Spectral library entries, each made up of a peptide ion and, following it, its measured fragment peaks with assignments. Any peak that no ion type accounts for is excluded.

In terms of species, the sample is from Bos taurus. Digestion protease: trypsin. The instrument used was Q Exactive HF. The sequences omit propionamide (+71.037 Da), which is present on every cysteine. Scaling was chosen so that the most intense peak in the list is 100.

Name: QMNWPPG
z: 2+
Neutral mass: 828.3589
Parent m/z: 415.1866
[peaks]
70.066;100.0 (immonium P),
173.092;100.0 (y2),
260.106;13.2 (b2),
270.144;24.9 (y3),
374.151;15.6 (b3)
Assignment confidence: high